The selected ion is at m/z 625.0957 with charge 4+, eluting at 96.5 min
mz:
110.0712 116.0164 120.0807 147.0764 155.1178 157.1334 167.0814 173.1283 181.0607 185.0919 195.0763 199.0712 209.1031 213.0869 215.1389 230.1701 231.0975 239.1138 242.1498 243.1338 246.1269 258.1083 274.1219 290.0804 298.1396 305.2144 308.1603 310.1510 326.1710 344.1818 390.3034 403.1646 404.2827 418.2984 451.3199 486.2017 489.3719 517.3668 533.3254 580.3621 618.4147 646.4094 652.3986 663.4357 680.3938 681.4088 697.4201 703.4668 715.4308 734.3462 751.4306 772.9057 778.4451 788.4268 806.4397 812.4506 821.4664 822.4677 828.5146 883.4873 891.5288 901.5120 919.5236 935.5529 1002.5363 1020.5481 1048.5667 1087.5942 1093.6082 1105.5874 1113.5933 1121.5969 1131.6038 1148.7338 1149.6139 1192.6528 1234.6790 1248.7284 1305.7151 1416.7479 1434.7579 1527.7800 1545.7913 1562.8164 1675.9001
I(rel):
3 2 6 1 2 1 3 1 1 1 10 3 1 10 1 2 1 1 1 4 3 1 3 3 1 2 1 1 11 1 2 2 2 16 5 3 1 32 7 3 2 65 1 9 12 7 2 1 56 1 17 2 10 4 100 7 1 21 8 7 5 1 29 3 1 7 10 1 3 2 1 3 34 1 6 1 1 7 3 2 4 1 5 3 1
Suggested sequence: [TMTpro]-VEFAALQEALTHAMTEK[TMTpro]
Confidence: 99%
Mods: a TMTpro tag on the N-terminus and a TMTpro tag on K17; Elemental formula: C99[13C]14H183N23[15N]4O33S; Explained intensity: 22%; Backbone bonds with an ion: 16 of 16; Protein's organism: Rattus norvegicus; Observed mass: 2496.354 Da
Explained peaks:
ion	m/z
H immonium	110.0712
F immonium	120.0807
whole tag	305.2144
int(THA)	310.1510
b1	404.2827
y1	451.3199
b2	533.3254
y2	580.3621
a3	652.3986
b3	680.3938
y3	681.4088
b4	751.4306
y11-18^2	772.9057
y4	812.4506
b5	822.4677
y5	883.4873
b6	935.5529
y6-18	1002.5363
y6	1020.5481
y7	1121.5969
b8	1192.6528
y8	1234.6790
y9	1305.7151
y10-18	1416.7479
y10	1434.7579
y11-17	1545.7913
y11	1562.8164
y12	1675.9001

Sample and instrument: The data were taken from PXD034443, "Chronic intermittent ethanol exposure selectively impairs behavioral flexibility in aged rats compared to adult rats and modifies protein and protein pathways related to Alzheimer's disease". Organism of origin: Rattus norvegicus. Sample conditions: material: hippocampus; time: young adult (8 weeks old at start); tmt mix: ethanol gavage and water gavage rats; fraction: 12. Peptides were produced with trypsin as the protease. Instrument = Q Exactive HF.